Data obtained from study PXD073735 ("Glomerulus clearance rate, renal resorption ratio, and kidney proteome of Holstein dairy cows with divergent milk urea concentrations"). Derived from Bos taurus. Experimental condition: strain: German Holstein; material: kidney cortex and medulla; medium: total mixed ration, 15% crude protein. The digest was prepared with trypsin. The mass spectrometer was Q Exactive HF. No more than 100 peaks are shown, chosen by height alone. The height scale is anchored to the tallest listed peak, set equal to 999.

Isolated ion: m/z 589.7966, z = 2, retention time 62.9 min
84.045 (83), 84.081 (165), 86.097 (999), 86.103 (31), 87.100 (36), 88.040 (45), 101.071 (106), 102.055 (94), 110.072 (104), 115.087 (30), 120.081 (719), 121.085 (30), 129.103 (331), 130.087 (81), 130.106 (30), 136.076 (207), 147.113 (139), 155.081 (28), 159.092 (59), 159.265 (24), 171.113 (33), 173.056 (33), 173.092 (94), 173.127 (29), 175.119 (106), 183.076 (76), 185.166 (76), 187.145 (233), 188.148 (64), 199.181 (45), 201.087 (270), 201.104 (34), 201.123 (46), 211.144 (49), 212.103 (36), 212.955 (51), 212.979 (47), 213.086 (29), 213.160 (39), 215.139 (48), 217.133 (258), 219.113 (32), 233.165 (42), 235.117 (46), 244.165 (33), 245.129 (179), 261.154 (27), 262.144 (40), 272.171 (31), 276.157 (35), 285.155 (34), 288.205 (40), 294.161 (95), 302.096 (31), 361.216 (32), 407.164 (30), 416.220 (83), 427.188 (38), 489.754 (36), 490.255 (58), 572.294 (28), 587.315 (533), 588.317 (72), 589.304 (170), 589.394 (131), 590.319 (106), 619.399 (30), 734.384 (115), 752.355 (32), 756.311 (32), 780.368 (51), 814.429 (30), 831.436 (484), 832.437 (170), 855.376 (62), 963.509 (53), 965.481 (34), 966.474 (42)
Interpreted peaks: {"175.119": "y1 +R", "361.216": "y3 +VS", "490.255": "y4 +E", "587.315": "y5 +P", "294.161": "y5²⁺", "734.384": "y6 +F", "831.436": "y7 +P", "416.220": "y7²⁺", "489.754": "y8²⁺ +F", "201.087": "b2 +EA", "245.129": "y2-NH3", "285.155": "y5-H2O²⁺", "183.076": "b2-H2O", "102.055": "a1", "173.092": "a2", "219.113": "internal AF", "84.045": "immonium E-H2O", "120.081": "immonium F", "121.085": "immonium F isotope", "588.317": "y5 isotope", "832.437": "y7 isotope"}
Candidate peptides:
- EAFPFPEVSR (99%)
PTMs: none
Theoretical neutral mass: 1177.5768 Da
Cleavages seen: 7 of 9
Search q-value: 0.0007
Protein: Complex I assembly factor ACAD9, mitochondrial (ACAD9, A0A3Q1MP25)
Position in protein: 51-60
Observed mass: 1177.579 Da
Order not fixed by the main ion series: E1-A2, V8-S9